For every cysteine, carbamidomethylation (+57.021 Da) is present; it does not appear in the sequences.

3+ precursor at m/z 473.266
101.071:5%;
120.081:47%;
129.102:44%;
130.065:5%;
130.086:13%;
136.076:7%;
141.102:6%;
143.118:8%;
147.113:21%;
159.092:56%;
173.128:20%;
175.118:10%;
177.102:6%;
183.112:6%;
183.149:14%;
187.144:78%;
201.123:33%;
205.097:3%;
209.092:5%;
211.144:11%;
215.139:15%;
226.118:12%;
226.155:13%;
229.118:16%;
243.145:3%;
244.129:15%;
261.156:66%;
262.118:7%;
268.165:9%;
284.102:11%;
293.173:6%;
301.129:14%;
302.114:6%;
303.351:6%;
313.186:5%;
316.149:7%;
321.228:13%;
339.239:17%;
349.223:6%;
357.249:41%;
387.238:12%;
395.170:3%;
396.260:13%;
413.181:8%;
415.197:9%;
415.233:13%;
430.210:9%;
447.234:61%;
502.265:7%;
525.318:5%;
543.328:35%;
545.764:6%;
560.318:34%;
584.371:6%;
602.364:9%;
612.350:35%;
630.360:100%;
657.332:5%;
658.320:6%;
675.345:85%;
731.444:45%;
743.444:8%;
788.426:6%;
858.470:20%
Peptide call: KPIGFSIDLWNK [0.99]
Modified residues: none; Molecular formula: C68H104N16O17; Intensity explained: 74%; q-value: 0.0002; Precursor neutral mass: 1416.776 Da; Stretches of unproven order: K1-P2
Identified fragments:
147.113: y1+
261.156: y2+
447.234: y3+
560.318: y4+
675.345: y5+
788.426: y6+
226.155: b2+
339.239: b3+
396.260: b4+
543.328: b5+
630.360: b6+
743.444: b7+
858.470: b8+
129.102: y1-H2O+
130.086: y1-NH3+
243.145: y2-H2O+
244.129: y2-NH3+
430.210: y3-NH3+
657.332: y5-H2O+
658.320: y5-NH3+
321.228: b3-H2O+
525.318: b5-H2O+
612.350: b6-H2O+
602.364: a6+
173.128: internal SI-CO
177.102: internal GF-CO
183.112: internal SI-H2O
183.149: internal PI-CO
201.123: internal SI
205.097: internal GF
211.144: internal PI
229.118: internal ID
268.165: internal PIG
301.129: internal WN
316.149: internal SID
415.197: internal DLW
415.233: internal PIGF
502.265: internal PIGFS
120.081: F immonium
159.092: W immonium

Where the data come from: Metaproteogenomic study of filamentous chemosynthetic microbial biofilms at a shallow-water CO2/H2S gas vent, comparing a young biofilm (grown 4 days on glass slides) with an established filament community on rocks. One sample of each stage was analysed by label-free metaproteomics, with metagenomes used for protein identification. Sample conditions: organism: microbial mat metagenome (Epsilon- and Gammaproteobacteria); material: filamentous microbial biofilm; setting: shallow-water marine gas vent, about 3 m depth; extract: total protein, Laemmli buffer and urea, in-gel trypsin digest; method: label-free nanoLC-MS/MS, C18, Q Exactive HF, data-dependent acquisition. enzyme=trypsin.